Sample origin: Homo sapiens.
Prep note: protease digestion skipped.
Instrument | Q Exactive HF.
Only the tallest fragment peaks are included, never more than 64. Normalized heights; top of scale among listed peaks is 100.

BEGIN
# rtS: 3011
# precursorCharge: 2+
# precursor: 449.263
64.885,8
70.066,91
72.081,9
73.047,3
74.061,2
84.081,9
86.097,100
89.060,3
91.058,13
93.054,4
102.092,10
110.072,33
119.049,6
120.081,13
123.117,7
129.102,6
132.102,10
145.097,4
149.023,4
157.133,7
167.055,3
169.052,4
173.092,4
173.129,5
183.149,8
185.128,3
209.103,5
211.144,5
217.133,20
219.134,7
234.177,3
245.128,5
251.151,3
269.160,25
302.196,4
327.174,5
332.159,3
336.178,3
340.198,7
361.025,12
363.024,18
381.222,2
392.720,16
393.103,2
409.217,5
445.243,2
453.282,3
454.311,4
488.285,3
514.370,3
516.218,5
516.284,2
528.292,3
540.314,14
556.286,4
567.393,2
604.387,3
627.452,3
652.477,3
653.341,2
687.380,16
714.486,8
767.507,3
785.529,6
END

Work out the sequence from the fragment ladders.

Precursor m/z 449.263, charge 2+, neutral mass 896.511 Da.

Reading the y ions from the C-terminus, with water plus a proton (19.018) as the start:
y1 132.102: +113.084 = L/I
y2 269.160: +137.058 = H
y3 340.198: +71.038 = A
y4 453.282: +113.084 = L/I
y5 540.314: +87.032 = S
y6 687.380: +147.066 = F
MH+ minus the last y ion: 210.14 = possibly L/I + P

b ladder, starting at 1.007 for a proton, read from the N-terminus:
b2 211.144: +210.137 = possibly L/I + P
b4 445.243: +234.099 = possibly A + Y, or F + S, or H + P

Together the steps give <210.137>FSLAHL, with each open stretch written as its mass. L = Leu or Ile.

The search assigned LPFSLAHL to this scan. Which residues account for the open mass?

210.137: LP, 210.137 by calculation
Whole peptide: calculated 896.512 Da, measured 896.511.

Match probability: 99%
Fragment matches: y1 132.102, y2 269.160, y3 340.198, y4 453.282, y5 540.314, y6 687.380, y7(2+) 392.720, b2 211.144, b4 445.243, y2-18 251.151, a2 183.149, LA-28 internal 157.133, LA internal 185.128, AH internal 209.103, PF-28 internal 217.133, PF internal 245.128, PFS internal 332.159, SLAH internal 409.217, PFSLA internal 516.284, PFSLAH internal 653.341, Imm-P 70.066, Imm-L/I 86.097, Imm-H 110.072, Imm-F 120.081